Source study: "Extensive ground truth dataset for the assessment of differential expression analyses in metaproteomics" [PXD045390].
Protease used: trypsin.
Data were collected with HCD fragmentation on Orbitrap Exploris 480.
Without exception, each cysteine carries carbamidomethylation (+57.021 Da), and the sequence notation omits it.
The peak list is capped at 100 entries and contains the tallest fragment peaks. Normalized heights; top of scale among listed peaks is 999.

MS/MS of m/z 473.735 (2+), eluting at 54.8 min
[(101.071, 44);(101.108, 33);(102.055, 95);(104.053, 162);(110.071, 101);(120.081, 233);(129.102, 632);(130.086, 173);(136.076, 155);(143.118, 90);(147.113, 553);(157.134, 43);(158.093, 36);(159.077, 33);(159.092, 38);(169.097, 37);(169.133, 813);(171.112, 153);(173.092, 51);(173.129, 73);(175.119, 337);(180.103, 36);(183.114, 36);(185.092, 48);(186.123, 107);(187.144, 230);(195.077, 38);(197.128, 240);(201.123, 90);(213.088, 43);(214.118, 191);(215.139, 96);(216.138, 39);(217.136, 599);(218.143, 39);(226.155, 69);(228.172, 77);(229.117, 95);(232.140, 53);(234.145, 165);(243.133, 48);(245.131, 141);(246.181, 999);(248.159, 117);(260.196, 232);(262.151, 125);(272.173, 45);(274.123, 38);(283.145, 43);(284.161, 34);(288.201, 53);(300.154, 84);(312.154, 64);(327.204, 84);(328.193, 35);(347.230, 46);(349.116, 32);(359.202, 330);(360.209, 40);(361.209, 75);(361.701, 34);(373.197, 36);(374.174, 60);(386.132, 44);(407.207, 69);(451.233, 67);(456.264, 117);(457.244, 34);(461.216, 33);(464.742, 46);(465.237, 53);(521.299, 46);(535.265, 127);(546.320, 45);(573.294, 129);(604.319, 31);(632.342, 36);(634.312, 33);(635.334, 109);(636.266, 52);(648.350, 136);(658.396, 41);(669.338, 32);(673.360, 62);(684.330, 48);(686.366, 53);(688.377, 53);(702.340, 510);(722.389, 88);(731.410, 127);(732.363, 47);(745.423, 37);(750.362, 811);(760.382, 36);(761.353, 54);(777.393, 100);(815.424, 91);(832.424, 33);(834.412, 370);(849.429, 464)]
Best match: MIEVDPSR - 99%
Formula: C39H67N11O14S | Intensity explained: 20%
Peak annotations: {"175.12": "y1", "262.15": "y2", "359.20": "y3", "573.29": "y5", "702.34": "y6", "815.42": "y7", "245.13": "b2", "374.17": "b3", "158.09": "y1-NH3", "684.33": "y6-H2O", "217.14": "a2", "102.06": "E immonium", "104.05": "M immonium"}
Another precursor seems to contribute: LGELQTMR (2+), giving b2 171.11, b3 300.15, y3 407.21, y4 535.27, y5 648.35, y6 777.39, y7 834.41